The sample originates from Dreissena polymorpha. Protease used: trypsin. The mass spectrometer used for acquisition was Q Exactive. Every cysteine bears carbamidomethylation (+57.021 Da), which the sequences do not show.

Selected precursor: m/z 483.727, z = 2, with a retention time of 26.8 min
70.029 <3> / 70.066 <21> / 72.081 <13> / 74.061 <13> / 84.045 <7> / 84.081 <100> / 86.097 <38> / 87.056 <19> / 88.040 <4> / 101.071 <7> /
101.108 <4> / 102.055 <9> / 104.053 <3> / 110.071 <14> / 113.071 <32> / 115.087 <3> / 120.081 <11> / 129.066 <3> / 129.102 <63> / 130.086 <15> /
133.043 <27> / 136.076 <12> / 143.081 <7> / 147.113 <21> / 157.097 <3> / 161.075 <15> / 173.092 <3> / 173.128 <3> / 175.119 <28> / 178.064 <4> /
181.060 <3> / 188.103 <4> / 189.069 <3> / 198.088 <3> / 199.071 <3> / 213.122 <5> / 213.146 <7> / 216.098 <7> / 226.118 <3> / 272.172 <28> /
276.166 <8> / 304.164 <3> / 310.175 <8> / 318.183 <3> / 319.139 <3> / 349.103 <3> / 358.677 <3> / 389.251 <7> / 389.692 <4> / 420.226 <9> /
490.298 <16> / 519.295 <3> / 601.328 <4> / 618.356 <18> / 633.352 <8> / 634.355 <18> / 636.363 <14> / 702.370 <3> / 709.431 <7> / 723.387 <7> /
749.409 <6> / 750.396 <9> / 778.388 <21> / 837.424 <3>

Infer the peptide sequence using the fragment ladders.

Since the precursor at m/z 483.727 has charge 2+, its neutral mass is 965.439 Da.

The y ions, taken from the C-terminus, build up from water plus a proton (19.018):
y1 175.119: +156.101 = R
y2 276.166: +101.047 = T
y3 389.251: +113.085 = L/I
y4 490.298: +101.047 = T
y5 618.356: +128.058 = Q
y6 778.388: +160.032 = C(+57.02)
Step from the last y ion to MH+: 188.06 = maybe G + M; order not shown

Beginning at a proton (1.007), read the b ions from the N-terminus:
b2 189.069: +188.062 = maybe G + M, or S + T; order not shown
b3 349.103: +160.034 = C(+57.02)

Sequence with mass gaps: [188.062 Da]CQTLTR. I and L are not distinguished.

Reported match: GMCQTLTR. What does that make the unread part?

- GM: calculated 188.062, observed 188.062
The peptide's calculated mass is 965.442 Da.

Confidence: near certain, 99%
Assigned peaks: {"y1+": 175.119, "y2+": 276.166, "y3+": 389.251, "y4+": 490.298, "y5+": 618.356, "y6+": 778.388, "b2+": 189.069, "b3+": 349.103, "y5-NH3+": 601.328, "a2+": 161.075, "immonium T": 74.061, "immonium Q-NH3": 84.045, "immonium L/I": 86.097, "immonium Q": 101.071, "immonium M": 104.053, "immonium C(cam)": 133.043}